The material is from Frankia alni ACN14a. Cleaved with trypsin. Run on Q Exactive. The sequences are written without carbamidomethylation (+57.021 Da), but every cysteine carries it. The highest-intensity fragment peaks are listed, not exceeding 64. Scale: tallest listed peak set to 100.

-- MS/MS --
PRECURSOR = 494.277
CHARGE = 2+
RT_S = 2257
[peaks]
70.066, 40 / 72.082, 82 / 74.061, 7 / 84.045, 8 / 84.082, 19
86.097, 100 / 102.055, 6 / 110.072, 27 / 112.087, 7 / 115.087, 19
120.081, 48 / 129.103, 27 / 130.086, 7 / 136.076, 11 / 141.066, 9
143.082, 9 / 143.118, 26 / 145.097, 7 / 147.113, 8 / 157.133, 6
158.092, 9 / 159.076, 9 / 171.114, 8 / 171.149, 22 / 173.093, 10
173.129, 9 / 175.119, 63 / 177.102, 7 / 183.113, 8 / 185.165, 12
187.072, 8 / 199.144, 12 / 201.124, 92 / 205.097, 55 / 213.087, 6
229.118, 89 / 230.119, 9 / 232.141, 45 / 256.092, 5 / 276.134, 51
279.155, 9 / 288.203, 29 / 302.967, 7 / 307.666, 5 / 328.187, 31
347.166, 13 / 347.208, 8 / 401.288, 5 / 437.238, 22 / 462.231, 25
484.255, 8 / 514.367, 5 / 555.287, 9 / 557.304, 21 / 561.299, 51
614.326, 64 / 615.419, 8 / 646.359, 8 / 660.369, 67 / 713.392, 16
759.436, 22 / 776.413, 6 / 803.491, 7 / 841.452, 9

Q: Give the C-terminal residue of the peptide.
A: Arginine, symbol R.

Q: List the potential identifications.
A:
#1 DLVVVTADR, probability 0.99

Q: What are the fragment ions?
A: 72.082 [imm V], 74.061 [imm T], 86.097 [imm L/I], 112.087 [imm R-NH3], 145.097 [internal-TA-CO], 158.092 [y1-NH3], 159.076 [internal-AD-CO], 171.149 [internal-VV-CO], 173.093 [internal-TA], 175.119 [y1], 187.072 [internal-AD], 199.144 [internal-VV], 201.124 [a2], 229.118 [b2], 328.187 [b3], 462.231 [y4], 561.299 [y5], 660.369 [y6], 759.436 [y7]
Likely also present: FGAVGPLDGR/2 at m/z 494.76, with 205.097 [b2], 232.141 [y2], 276.134 [b3], 347.166 [y3], 557.304 [y5], 614.326 [y6], 713.392 [y7], 841.452 [y9]